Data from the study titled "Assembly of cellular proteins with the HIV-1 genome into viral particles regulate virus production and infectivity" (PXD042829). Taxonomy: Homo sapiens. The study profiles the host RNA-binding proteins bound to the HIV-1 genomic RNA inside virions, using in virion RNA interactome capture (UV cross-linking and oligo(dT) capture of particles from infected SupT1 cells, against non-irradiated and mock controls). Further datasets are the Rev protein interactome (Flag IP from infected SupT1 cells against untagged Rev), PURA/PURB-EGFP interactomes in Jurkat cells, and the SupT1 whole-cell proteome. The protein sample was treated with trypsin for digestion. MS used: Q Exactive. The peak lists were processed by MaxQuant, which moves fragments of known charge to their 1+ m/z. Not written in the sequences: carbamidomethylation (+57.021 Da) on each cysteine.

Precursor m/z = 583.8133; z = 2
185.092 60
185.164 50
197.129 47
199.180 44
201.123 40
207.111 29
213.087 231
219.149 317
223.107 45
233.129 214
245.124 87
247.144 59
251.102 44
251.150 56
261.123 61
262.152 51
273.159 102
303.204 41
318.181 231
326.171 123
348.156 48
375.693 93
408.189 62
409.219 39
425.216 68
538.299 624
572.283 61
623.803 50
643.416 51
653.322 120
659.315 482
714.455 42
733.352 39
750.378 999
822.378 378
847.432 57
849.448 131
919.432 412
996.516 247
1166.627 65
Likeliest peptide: AVFVPDIYSR
Conf.: 0.99
Lower-ranked matches: none in contention
Modifications: none
Mass error: -1.0 ppm
Intensity explained: 62%
Bonds covered: 7 of 9
Organism: Homo sapiens
Annotated peaks:
| m/z | ion |
|---|---|
| 185.092 | internal PD-CO |
| 197.129 | internal VP |
| 213.087 | internal PD |
| 219.149 | internal VF-CO |
| 223.107 | internal YS-CO |
| 245.124 | y2-NH3 |
| 247.144 | internal VF |
| 251.102 | internal YS |
| 262.152 | y2 |
| 318.181 | b3 |
| 326.171 | internal PDI |
| 375.693 | y6^2+ |
| 408.189 | y3-NH3 |
| 425.216 | y3 |
| 538.299 | y4 |
| 653.322 | y5 |
| 733.352 | y6-NH3 |
| 750.378 | y6 |
| 849.448 | y7 |
| 996.516 | y8 |
| 1166.627 | parent |